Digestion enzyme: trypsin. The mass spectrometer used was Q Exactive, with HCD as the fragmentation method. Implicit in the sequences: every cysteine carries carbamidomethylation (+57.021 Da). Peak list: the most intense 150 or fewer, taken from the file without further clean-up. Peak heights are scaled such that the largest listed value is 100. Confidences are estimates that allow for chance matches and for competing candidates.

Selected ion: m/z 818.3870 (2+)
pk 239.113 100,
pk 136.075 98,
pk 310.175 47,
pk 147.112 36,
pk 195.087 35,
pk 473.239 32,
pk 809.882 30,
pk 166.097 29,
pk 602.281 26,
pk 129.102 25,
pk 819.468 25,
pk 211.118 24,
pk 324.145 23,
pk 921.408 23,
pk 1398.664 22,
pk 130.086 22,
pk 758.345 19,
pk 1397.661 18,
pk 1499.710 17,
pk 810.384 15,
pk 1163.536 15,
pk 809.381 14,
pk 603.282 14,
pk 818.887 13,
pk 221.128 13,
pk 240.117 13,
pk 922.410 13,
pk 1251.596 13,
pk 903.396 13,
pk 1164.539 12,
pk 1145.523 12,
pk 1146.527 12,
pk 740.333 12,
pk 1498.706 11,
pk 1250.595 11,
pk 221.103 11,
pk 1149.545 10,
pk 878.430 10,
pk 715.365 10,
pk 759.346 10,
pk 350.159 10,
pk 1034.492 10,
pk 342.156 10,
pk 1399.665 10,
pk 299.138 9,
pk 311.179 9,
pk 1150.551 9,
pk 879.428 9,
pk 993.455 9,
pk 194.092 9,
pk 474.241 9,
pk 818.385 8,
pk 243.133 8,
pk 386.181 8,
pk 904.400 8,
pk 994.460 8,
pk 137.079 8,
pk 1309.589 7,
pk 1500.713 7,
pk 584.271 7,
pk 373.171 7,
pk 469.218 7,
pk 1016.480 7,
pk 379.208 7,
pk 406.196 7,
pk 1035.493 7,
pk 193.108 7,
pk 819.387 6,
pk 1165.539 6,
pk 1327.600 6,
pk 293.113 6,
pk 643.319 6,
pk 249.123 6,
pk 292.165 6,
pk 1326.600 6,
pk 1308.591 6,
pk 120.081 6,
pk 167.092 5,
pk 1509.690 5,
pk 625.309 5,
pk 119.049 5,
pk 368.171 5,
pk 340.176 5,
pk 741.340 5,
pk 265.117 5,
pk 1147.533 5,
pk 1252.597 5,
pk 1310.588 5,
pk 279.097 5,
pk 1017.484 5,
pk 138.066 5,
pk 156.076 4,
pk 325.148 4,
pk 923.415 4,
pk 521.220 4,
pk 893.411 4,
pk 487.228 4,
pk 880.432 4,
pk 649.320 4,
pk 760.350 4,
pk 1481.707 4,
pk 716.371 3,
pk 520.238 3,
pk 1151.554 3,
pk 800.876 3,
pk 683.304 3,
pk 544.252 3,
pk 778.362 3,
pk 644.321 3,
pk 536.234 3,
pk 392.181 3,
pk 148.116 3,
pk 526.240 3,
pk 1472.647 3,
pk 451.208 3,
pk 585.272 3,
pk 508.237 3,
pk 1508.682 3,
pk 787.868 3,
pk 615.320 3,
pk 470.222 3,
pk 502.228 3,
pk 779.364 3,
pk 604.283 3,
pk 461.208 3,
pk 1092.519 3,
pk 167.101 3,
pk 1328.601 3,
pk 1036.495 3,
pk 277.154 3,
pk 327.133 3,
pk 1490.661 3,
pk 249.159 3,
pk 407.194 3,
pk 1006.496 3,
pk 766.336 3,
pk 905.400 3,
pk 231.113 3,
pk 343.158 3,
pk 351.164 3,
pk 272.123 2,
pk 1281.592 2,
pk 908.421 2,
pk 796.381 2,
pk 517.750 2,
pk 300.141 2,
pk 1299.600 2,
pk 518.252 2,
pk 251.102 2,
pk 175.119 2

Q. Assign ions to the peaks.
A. y1 = 147.112, y2 = 310.175, y3 = 473.239, y4 = 602.281, y5 = 715.365, y6 = 878.430, y7 = 993.455, y8 = 1092.519, y9 = 1149.545, y10 = 1250.595, y11 = 1397.661, y12 = 1498.706, b2 = 239.113, b3 = 386.181, b4 = 487.228, b5 = 544.252, b6 = 643.319, b7 = 758.345, b8 = 921.408, b8^2 = 461.208, b9 = 1034.492, b9^2 = 517.750, b10 = 1163.536, b11 = 1326.600, y1-H2O = 129.102, y1-NH3 = 130.086, y2-H2O = 292.165, y4-H2O = 584.271, b2-H2O = 221.103, b3-H2O = 368.171, b4-H2O = 469.218, b5-H2O = 526.240, b6-H2O = 625.309, b7-H2O = 740.333, b8-H2O = 903.396, b9-H2O = 1016.480, b10-H2O = 1145.523, b11-H2O = 1308.591, a2 = 211.118, a6 = 615.320, a8 = 893.411, a9 = 1006.496, prec-H2O^2 = 809.381, prec^2 = 818.385, int. TF-CO = 221.128, int. TF-H2O = 231.113, int. IE = 243.133, int. TF = 249.123, int. YI-CO = 249.159, int. DY-CO = 251.102, int. EY-CO = 265.117, int. GVD = 272.123, int. YI = 277.154, int. DY = 279.097, int. EY = 293.113, int. YY-CO = 299.138, int. YY = 327.133, int. TGVD = 373.171, int. DYI = 392.181, int. YIE = 406.196, int. TFTG = 407.194, int. DYIE = 521.220, Imm-F = 120.081, Imm-Y = 136.075, Imm-Y iso1 = 137.079, y1 iso1 = 148.116, b2 iso1 = 240.117, int. YY-CO iso1 = 300.141, y2 iso1 = 311.179, b4-H2O iso1 = 470.222, y3 iso1 = 474.241, b9^2 iso1 = 518.252, y4-H2O iso1 = 585.272, y4 iso1 = 603.282, y4 iso2 = 604.283, b6 iso1 = 644.321, y5 iso1 = 716.371, b7-H2O iso1 = 741.340, b7 iso1 = 759.346, b7 iso2 = 760.350, prec^2 iso1 = 818.887, prec^2 iso2 = 819.387, y6 iso1 = 879.428, y6 iso2 = 880.432, b8-H2O iso1 = 904.400, b8-H2O iso2 = 905.400, b8 iso1 = 922.410, b8 iso2 = 923.415, y7 iso1 = 994.460, b9-H2O iso1 = 1017.484, b9 iso1 = 1035.493, b9 iso2 = 1036.495, b10-H2O iso1 = 1146.527, b10-H2O iso2 = 1147.533, y9 iso1 = 1150.551, y9 iso2 = 1151.554, b10 iso1 = 1164.539, b10 iso2 = 1165.539, y10 iso1 = 1251.596, y10 iso2 = 1252.597, b11-H2O iso1 = 1309.589, b11-H2O iso2 = 1310.588, b11 iso1 = 1327.600, b11 iso2 = 1328.601, y11 iso1 = 1398.664, y11 iso2 = 1399.665, y12 iso1 = 1499.710, y12 iso2 = 1500.713

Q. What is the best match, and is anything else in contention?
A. HTFTGVDYIEYYK
Estimated confidence: secure, 99%

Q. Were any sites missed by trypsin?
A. Missed cleavages: none.

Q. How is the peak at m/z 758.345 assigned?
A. The annotation at m/z 758.345 is b7, which stands for the first 7 residues (HTFTGVD), charge 1+.

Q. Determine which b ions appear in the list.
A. b2, b3, b4, b5, b6, b7, b8, b9, b10 and b11.

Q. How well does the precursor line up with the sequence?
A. theoretical_mz=818.3881; error=-1.4 ppm.